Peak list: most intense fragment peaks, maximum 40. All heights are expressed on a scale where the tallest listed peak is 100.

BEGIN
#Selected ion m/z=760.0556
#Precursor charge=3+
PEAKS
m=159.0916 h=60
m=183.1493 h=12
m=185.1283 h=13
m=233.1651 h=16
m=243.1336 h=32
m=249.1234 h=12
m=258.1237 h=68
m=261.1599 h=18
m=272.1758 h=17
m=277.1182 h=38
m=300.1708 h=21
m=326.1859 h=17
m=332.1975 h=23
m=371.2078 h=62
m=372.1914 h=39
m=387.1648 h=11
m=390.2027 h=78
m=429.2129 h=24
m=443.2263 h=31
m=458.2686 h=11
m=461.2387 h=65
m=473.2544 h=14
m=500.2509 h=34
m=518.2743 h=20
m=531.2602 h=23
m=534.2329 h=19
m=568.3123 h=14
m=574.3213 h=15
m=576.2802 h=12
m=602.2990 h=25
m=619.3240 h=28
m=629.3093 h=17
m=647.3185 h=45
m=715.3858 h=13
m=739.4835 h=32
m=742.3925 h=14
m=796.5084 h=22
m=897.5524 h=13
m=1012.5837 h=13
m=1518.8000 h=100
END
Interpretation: AGFSVFWADDGLDTGPILLQR
Confidence in the match: 90%
Mods: none
Chemical formula: C105H156N26O31
Monoisotopic mass: 2277.1430 Da
Explained intensity: 19%
Backbone bonds with an ion: 5 of 20
From protein: Mitochondrial 10-formyltetrahydrofolate dehydrogenase (Aldh1l2, Q8K009)
Protein positions: 152-172
Taxon: Mus musculus
Order not shown by the fragments: A1-W7, A8-L12, P16-R21
Ions assigned: Imm-W at 159.0916; b3-H2O at 258.1237; y6 at 739.4835; y14²⁺ at 742.3925; y7 at 796.5084; y8 at 897.5524; y9 at 1012.5837

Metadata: Sample origin: Mus musculus. Sample details: strain: NOD; material: pancreatic islets. The proteins underwent trypsin digestion. Instrument of acquisition: timsTOF. Processing: isotope clusters collapsed and converted to charge 1; other peaks left as measured.